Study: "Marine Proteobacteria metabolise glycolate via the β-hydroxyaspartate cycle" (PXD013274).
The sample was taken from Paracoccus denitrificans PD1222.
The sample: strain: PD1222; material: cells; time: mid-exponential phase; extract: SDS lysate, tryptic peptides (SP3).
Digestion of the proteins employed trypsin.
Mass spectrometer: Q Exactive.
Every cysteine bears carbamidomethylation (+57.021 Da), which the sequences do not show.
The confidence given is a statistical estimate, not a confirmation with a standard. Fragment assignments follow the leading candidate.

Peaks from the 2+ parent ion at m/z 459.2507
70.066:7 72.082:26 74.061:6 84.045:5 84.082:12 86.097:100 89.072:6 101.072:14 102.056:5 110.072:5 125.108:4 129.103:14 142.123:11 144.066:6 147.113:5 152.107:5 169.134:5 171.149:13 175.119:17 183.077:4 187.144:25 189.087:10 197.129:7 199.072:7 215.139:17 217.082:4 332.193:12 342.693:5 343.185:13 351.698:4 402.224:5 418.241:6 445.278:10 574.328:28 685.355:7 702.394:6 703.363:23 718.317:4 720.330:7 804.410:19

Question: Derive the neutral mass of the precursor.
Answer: 916.487 Da, found by subtracting 1.00728 from the m/z and multiplying the difference by 2.

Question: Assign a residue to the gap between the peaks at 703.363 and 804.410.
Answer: Observed 101.047, residue mass 101.048, matched to threonine (T).

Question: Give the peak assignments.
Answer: y1 +K = 147.113 | y4 +GGA = 332.193 | y5 +L = 445.278 | y7 +EE = 703.363 | y8 +T = 804.410 | b2 +LT = 215.139 | y1-H2O = 129.103 | y7-H2O = 685.355 | b2-H2O = 197.129 | a2 = 187.144 | immonium T = 74.061 | immonium E-H2O = 84.045 | immonium K-NH3 = 84.082 | immonium L/I = 86.097 | immonium E = 102.056

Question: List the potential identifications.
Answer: LTEELGGAK, probability 99%

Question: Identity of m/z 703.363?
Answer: The ion observed at m/z 703.363 is y7. It represents the last 7 residues (EELGGAK), charge 1+.